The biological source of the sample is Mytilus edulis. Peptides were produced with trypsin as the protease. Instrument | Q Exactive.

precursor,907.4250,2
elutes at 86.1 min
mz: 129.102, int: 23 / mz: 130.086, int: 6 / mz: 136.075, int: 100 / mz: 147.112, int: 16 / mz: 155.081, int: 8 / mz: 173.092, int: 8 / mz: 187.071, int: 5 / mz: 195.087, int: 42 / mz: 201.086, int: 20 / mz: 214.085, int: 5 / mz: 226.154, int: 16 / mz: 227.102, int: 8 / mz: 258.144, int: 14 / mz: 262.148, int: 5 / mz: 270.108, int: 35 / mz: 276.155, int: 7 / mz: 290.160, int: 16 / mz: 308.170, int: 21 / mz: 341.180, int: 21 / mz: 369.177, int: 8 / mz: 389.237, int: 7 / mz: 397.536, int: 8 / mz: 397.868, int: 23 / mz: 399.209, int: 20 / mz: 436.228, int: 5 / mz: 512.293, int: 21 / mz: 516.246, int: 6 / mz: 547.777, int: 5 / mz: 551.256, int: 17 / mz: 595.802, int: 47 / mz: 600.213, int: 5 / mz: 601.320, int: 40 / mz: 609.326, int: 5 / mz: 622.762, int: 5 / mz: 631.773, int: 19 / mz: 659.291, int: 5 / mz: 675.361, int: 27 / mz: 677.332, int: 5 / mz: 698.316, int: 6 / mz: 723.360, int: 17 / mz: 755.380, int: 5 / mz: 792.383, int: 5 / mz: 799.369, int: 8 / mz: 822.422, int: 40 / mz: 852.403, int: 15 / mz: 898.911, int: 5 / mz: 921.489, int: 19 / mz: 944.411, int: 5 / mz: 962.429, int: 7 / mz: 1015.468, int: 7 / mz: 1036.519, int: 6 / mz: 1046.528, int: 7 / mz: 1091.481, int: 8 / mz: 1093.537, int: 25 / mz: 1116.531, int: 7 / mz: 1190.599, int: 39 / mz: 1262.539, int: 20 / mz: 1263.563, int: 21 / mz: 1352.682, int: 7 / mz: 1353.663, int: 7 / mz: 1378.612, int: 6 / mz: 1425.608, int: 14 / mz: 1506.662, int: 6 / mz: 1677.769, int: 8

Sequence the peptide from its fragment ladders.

The precursor is at m/z 907.4250, its charge is 2+, and its neutral mass is 1812.835 Da.

In the y series, reading runs from the C-terminus and begins at water plus a proton (19.018):
y1 147.112: +128.094 = K
y2 276.155: +129.043 = E
y3 389.237: +113.082 = L/I
y5 609.326: +220.089 = a mass that would fit G + Y
y6 723.360: +114.034 = N
y7 852.403: +129.043 = E
y8 1015.468: +163.065 = Y
y9 1116.531: +101.063 = T
y11 1378.612: +262.081 = a mass that would fit D + F, or D + M(+15.99), or M + M
y12 1506.662: +128.050 = Q
From the last y ion to the intact peptide (MH+): 307.18 = a gap, not read here

b ladder, read from the N-terminal end, beginning with a proton (1.007):
b2 195.087: +194.080 = a mass that would fit G + H
b3 308.170: +113.083 = L/I
b4 436.228: +128.058 = Q
b5 551.256: +115.028 = D
b6 698.316: +147.060 = F
b7 799.369: +101.053 = T
b8 962.429: +163.060 = Y
b9 1091.481: +129.052 = E
b11 1262.539: +171.058 = a mass that would fit G + N
b12 1425.608: +163.069 = Y
MH+ - H2O - last b ion: 370.22 = a gap, not read here

Given the precursor mass, the b ion at 1262.539 and the y ion at 609.326 break bonds that are 57.02 apart: G

That gives (194.080 Da)LQDFTYENGYLEK; these steps do not settle the rest. Mass does not tell L from I, so L stands for either.

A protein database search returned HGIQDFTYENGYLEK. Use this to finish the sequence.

Gap 194.080 -> HG (194.080)
The whole peptide comes to 1812.832 Da, against 1812.835 measured.

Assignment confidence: high, 99%
Fragment assignments: y1 = 147.11, y2 = 276.16, y3 = 389.24, y5 = 609.33, y6 = 723.36, y7 = 852.40, y8 = 1015.47, y9 = 1116.53, y11 = 1378.61, y12 = 1506.66, b2 = 195.09, b3 = 308.17, b4 = 436.23, b5 = 551.26, b6 = 698.32, b7 = 799.37, b8 = 962.43, b9 = 1091.48, b11 = 1262.54, b11 2+ = 631.77, b12 = 1425.61, y1-H2O = 129.10, y1-NH3 = 130.09, y2-H2O = 258.14, b3-H2O = 290.16, b8-H2O = 944.41, b11-H2O 2+ = 622.76, p-NH3 2+ = 898.91, Imm-Y = 136.08